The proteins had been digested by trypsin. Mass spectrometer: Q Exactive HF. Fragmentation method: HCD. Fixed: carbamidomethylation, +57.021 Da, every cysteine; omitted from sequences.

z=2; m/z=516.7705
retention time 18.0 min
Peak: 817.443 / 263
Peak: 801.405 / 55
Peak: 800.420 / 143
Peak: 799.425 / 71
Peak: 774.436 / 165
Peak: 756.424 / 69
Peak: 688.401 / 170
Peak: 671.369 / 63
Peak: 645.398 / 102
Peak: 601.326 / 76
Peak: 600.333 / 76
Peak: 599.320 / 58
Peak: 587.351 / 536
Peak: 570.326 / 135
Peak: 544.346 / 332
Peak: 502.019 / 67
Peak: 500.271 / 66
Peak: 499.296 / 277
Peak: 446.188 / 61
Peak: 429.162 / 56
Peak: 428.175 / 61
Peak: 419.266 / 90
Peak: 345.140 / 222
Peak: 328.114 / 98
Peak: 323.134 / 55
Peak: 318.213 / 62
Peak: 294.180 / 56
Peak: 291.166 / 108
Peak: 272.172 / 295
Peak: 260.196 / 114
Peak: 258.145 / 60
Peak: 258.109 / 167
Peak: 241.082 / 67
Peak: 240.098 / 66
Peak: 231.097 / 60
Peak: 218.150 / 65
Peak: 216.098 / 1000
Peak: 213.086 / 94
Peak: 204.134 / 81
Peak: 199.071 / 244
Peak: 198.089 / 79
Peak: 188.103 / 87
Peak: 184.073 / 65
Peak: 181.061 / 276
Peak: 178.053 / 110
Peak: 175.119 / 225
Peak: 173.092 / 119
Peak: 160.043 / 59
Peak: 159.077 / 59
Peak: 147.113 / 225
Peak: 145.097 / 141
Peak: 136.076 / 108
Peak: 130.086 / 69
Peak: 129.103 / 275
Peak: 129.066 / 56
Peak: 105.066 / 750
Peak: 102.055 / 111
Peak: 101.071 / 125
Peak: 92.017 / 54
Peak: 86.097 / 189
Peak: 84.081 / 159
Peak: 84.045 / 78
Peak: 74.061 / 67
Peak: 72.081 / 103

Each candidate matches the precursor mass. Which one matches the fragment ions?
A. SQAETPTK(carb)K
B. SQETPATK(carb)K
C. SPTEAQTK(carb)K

SQETPATK(carb)K, choice B. b and y ions matched: 5 for A, 10 for B and 3 for C.

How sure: 90%
Peak annotations: y1 (147.113), y2 (318.213), y3 (419.266), y5 (587.351), y5(2+) (294.180), y6 (688.401), y7 (817.443), b2 (216.098), b3 (345.140), b4 (446.188), y1-H2O (129.103), y1-NH3 (130.086), y5-NH3 (570.326), y6-NH3 (671.369), y7-H2O (799.425), y7-NH3 (800.420), b2-H2O (198.089), b2-NH3 (199.071), b3-NH3 (328.114), b4-H2O (428.175), b4-NH3 (429.162), a2 (188.103), Imm-T (74.061), Imm-E-H2O (84.045), Imm-K-NH3 (84.081), Imm-Q (101.071), Imm-E (102.055)